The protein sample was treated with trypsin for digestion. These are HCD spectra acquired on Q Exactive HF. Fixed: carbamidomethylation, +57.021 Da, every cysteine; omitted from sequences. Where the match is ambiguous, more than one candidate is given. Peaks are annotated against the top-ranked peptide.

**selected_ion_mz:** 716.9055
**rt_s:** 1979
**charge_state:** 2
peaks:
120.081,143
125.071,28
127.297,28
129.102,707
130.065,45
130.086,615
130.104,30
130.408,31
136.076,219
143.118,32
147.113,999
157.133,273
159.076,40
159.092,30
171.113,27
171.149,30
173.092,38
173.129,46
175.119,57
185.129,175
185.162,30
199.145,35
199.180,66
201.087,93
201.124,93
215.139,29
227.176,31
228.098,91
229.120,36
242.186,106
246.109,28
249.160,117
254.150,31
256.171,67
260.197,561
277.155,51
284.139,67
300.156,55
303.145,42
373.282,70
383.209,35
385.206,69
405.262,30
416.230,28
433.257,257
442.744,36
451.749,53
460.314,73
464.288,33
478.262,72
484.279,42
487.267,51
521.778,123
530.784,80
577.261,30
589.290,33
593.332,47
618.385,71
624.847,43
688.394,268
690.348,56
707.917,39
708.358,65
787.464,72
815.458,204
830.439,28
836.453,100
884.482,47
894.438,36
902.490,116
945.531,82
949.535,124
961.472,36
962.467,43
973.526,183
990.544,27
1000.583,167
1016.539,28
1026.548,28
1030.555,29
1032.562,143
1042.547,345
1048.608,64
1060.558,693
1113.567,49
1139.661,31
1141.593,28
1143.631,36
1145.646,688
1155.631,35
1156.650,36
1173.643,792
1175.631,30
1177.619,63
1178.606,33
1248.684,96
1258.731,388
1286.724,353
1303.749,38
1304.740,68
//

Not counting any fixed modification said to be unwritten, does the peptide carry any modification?
No, nothing to report.

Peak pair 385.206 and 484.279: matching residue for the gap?
Gap: 99.073 | Match: valine (V) | Residue mass: 99.068

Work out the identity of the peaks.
{"y1": 147.113, "y2": 260.197, "y4": 464.288, "y5": 593.332, "y6": 708.358, "y7": 836.453, "y8": 949.535, "y9": 1048.608, "y11": 1248.684, "y11^2+": 624.847, "b2": 185.129, "b4": 385.206, "b5": 484.279, "b10": 1026.548, "y1-18": 129.102, "y1-17": 130.086, "y2-18": 242.186, "y6-18": 690.348, "a2": 157.133, "int. AEV": 300.156, "immonium F": 120.081, "y1-18 13C": 130.104}

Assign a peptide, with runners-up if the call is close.
#1 AIAEVLKDEGFIK, probability 0.99